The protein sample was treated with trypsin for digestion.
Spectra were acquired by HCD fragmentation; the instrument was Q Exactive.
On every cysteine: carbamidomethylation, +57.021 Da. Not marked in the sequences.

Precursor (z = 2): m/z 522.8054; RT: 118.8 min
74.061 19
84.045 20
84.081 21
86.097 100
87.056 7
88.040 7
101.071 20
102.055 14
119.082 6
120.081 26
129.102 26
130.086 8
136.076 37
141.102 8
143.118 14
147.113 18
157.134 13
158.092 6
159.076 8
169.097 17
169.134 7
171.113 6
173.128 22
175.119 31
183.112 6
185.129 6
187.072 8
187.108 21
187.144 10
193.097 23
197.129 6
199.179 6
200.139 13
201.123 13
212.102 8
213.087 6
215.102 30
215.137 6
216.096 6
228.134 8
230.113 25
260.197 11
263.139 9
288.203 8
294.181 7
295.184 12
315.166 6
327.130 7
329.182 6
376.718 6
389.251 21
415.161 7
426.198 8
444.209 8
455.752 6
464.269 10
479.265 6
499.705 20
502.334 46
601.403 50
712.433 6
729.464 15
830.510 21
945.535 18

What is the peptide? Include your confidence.
VDTQVLTLR
Estimated probability: 0.99
Other contenders: nothing close

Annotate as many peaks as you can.
- 175.119: y1
- 288.203: y2
- 389.251: y3
- 502.334: y4
- 601.403: y5
- 729.464: y6
- 830.510: y7
- 945.535: y8
- 215.102: b2
- 444.209: b4
- 158.092: y1-NH3
- 712.433: y6-NH3
- 464.269: y8-H2O++
- 426.198: b4-H2O
- 187.108: a2
- 187.144: internal-LT-CO
- 197.129: internal-LT-H2O
- 200.139: internal-QV-CO
- 212.102: internal-TQ-H2O
- 215.137: internal-LT
- 228.134: internal-QV
- 230.113: internal-TQ
- 329.182: internal-TQV
- 74.061: Imm-T
- 84.045: Imm-Q-NH3
- 86.097: Imm-L/I
- 88.040: Imm-D
- 101.071: Imm-Q

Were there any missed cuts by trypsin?
No missed cleavages.

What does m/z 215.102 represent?
You are looking at b2 at m/z 215.102, which corresponds to the first 2 residues (VD), charge 1+.